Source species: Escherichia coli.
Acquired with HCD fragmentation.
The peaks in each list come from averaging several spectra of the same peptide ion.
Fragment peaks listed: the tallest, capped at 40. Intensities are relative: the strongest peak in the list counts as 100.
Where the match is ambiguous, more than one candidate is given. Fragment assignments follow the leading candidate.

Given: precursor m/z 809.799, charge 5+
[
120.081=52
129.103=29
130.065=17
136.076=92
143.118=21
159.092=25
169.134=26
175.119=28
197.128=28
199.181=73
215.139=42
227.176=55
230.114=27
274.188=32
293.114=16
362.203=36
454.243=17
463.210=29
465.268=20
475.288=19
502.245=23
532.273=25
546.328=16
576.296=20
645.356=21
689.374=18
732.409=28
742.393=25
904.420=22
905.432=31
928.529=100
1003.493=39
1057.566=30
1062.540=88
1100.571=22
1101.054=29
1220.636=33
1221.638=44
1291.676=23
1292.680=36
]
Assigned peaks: 120.081 = imm. F | 175.119 = y_1 | 199.181 = a_2 | 227.176 = b_2 | 463.210 = y_3 | 576.296 = y_4 | 689.374 = y_5 | 742.393 = b_8 | 1062.540 = y_8 | 1100.571 = b_12
Peptide: IIVAC(+57.02)GGAVATSTMAAEEIKELC(+57.02)QN(+0.98)HNIPFELIQC(+57.02)R 50%; or IIVAC(+57.02)GGAVATSTMAAEEIKELC(+57.02)QNHN(+0.98)IPFELIQC(+57.02)R 40%
These differ only in where the modification sits.